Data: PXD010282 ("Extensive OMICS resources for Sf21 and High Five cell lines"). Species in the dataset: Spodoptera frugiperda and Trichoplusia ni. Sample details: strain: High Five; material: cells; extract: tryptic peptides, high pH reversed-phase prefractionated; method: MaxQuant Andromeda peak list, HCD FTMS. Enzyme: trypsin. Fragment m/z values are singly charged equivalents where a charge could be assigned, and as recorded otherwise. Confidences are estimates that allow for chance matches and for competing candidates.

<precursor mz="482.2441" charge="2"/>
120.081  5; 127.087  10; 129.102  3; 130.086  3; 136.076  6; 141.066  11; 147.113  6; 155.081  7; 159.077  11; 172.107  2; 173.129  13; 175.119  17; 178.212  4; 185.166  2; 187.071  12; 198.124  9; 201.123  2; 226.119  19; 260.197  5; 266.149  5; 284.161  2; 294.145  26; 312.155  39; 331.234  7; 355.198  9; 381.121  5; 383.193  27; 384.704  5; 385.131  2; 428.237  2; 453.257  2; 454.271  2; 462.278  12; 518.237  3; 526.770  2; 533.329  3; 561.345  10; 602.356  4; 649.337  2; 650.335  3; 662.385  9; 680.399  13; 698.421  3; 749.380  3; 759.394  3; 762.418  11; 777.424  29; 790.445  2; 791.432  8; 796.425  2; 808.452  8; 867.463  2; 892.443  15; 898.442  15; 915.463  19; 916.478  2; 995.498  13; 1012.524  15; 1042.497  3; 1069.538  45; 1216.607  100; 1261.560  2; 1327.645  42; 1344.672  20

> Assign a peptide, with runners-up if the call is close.
ADDTVMALK
Assignment confidence: near certain

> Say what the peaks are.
{"y7": 777.42, "y8": 892.44, "b2": 187.07, "y4": 462.28, "a2": 159.08, "y5": 561.35, "y6": 662.39, "y3": 331.23, "y1": 147.11, "y2": 260.20, "y1-17": 130.09, "y1-18": 129.10, "b4-18": 385.13}

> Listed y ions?
y1, y2, y3, y4, y5, y6, y7 and y8.

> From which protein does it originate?
Laminin subunit alpha-1-like (LOC113501373, A0A7E5WDP4, Trichoplusia ni), residues 980 to 988.

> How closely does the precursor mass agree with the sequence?
The mass error is -0.7 ppm, as the calculated m/z is 482.2444.